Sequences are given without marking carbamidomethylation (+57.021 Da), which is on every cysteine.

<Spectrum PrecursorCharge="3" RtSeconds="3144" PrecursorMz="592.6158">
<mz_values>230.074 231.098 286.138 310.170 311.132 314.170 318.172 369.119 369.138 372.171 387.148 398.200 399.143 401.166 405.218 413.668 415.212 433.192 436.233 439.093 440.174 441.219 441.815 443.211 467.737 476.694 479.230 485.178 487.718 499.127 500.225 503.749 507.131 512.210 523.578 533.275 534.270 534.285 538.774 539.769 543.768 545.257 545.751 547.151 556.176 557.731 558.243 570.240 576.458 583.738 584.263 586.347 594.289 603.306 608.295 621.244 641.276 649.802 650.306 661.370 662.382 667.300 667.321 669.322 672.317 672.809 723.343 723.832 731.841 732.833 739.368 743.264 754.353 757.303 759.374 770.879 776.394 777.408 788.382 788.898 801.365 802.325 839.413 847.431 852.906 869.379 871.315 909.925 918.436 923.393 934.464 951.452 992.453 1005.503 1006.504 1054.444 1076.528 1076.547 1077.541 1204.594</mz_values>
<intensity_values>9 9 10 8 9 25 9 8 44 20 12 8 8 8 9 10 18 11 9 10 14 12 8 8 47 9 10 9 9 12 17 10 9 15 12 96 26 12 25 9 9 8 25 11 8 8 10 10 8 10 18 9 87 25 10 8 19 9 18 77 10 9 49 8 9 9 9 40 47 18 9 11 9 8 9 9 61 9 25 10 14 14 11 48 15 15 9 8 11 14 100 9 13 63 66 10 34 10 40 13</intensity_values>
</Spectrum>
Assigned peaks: 314.170: b(3), 369.138: int(EEQ-H2O), 372.171: int(ELE), 387.148: int(EEQ), 415.212: y(7)-H2O(2+), 436.233: y(3), 443.211: b(4), 467.737: y(8)(2+), 533.275: y(4), 538.774: y(10)(2+), 594.289: y(11)-NH3(2+), 661.370: y(5), 667.321: y(12)(2+), 731.841: y(13)(2+), 759.374: y(6)-NH3, 776.394: y(6), 788.382: y(14)(2+), 801.365: b(15)(2+), 847.431: y(7), 852.906: y(15)(2+), 934.464: y(8), 1005.503: y(9), 1006.504: y(9) M+1, 1076.547: y(10), 1204.594: y(11)
Peptide: AELEEQAASADKPNFR
Posterior probability: 0.99
PTMs: none
Calculated mass: 1774.8486 Da
Mass error: -12.9 ppm
Intensity explained: 52%
Cleavages seen: 14 of 15
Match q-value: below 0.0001
Peptide ends: one end was not made by the enzyme
Stretches of unproven order: N14-F15

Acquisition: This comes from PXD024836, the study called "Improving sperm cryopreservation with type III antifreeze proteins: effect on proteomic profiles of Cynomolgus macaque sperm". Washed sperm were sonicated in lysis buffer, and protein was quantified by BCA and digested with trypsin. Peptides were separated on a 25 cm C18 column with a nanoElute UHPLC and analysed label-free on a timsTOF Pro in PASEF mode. Proteins were proteolysed with trypsin. Instrument = timsTOF Pro.